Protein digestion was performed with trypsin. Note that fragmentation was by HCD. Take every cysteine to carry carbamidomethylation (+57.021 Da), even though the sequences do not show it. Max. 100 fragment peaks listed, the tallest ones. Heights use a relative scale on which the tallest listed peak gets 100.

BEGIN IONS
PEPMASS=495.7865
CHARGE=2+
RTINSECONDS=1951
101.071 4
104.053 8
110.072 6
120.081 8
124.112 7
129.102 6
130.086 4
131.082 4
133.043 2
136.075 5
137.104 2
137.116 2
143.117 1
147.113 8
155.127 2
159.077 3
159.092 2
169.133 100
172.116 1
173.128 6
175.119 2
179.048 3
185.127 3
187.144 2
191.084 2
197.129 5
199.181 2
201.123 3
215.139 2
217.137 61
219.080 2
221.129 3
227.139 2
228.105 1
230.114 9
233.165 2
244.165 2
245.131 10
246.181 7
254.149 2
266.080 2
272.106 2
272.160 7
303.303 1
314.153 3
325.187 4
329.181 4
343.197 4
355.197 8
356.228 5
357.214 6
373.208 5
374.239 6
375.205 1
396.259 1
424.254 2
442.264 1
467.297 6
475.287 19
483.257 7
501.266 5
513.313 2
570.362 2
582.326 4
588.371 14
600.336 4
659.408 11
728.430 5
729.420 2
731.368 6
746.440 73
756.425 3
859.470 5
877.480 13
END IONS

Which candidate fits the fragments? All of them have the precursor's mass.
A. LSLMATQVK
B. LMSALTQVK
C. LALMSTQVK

Best fit: B
Counting the matched b and y ions gives 6 for A, 9 for B and 6 for C.

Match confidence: secure
Annotated peaks: immonium Q at 101.071; immonium M at 104.053; y1-H2O at 129.102; y1-NH3 at 130.086; internal SA-CO at 131.082; y1 at 147.113; internal SA at 159.077; internal AL at 185.127; internal LT-CO at 187.144; internal MS-CO at 191.084; internal LT-H2O at 197.129; internal LT at 215.139; a2 at 217.137; internal MS at 219.080; internal TQ at 230.114; b2 at 245.131; y2 at 246.181; internal SAL-H2O at 254.149; internal SAL at 272.160; b3-H2O at 314.153; internal LTQ-H2O at 325.187; internal TQV at 329.181; internal LTQ at 343.197; y3-H2O at 356.228; y3-NH3 at 357.214; internal SALT at 373.208; y3 at 374.239; internal LTQV at 442.264; y4 at 475.287; y5-H2O at 570.362; y5 at 588.371; y6 at 659.408; y7-H2O at 728.430; y7-NH3 at 729.420; y7 at 746.440; y8-H2O at 859.470; y8 at 877.480